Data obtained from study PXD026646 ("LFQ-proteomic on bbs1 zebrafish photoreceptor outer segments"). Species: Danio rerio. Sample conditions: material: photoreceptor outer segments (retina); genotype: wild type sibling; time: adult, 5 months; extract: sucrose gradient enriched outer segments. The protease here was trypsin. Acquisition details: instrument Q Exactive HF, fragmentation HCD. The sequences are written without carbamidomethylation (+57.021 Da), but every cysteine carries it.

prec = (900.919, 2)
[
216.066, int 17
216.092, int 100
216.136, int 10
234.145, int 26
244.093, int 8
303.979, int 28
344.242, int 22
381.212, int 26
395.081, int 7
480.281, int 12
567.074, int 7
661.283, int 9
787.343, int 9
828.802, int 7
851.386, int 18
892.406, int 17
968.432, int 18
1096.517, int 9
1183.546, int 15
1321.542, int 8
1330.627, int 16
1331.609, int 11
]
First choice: VGANEFSKEDEDVFSK (firm)
Molecular formula: C78H117N19O30; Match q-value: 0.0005; Stretches of unproven order: G2-A3, N4-E5, E9-D12, S15-K16
Labelled peaks:
- 216.136: y2-18
- 234.145: y2
- 244.093: int. NE
- 381.212: y3
- 480.281: y4
- 661.283: b12^2+
- 787.343: y13^2+
- 851.386: y15^2+
- 892.406: p-17^2+
- 968.432: y8
- 1096.517: y9
- 1183.546: y10
- 1321.542: b12
- 1330.627: y11